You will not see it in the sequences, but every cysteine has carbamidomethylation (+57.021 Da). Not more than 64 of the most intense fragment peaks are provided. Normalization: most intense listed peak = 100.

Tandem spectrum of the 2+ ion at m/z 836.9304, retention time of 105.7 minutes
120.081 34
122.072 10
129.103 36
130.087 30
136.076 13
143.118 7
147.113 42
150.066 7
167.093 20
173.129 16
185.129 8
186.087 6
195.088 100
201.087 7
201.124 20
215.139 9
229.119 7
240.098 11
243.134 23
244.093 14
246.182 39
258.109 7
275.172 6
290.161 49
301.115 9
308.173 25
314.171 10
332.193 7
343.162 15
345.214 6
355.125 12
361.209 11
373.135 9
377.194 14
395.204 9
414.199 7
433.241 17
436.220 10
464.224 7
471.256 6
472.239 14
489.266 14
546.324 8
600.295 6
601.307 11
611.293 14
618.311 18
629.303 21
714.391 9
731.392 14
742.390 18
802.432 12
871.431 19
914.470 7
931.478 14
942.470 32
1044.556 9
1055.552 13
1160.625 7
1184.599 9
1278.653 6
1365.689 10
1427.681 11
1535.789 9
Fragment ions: 120.081: imm F; 129.103: y1-H2O; 130.087: y1-NH3; 147.113: y1; 167.093: a2; 173.129: int LS-CO; 185.129: int AL; 195.088: b2; 201.087: int EA; 201.124: int LS; 215.139: int IE-CO; 240.098: int EQ-H2O; 243.134: int IE; 244.093: int QD; 246.182: y2; 258.109: int EQ; 290.161: b3-H2O; 308.173: b3; 314.171: int IEA; 343.162: int QDV; 355.125: int EQD-H2O; 361.209: y3; 373.135: int EQD; 377.194: b4-H2O; 395.204: b4; 436.220: b8++; 464.224: b5-H2O; 471.256: y4-H2O; 472.239: y4-NH3; 489.266: y4; 600.295: y5-H2O; 601.307: a6; 611.293: b6-H2O; 618.311: y5; 629.303: b6; 714.391: a7; 731.392: y6; 742.390: b7; 802.432: y7; 871.431: b8; 914.470: a9; 931.478: y8; 942.470: b9; 1044.556: y9; 1055.552: b10; 1184.599: b11; 1278.653: y11; 1365.689: y12; 1427.681: b13; 1535.789: y14
Ranking:
* HGLSSFIEALEQDVK	very strong, 99%
Mods: none
Monoisotopic mass: 1671.8468 Da
Precursor mass error: -0.3 ppm
Intensity explained: 88%
Backbone bonds with an ion: 13 of 14
Precursor neutral mass: 1671.846 Da
Order not fixed by the main ion series: S5-F6

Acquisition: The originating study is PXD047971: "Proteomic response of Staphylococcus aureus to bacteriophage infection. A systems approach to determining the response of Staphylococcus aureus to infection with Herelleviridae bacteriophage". Sample source (organism): Staphylococcus aureus. Conditions of this sample: strain: SA191REV (sequence type 239); material: cells; medium: LB. Proteins were proteolysed with trypsin. The mass spectrometer was Q Exactive HF.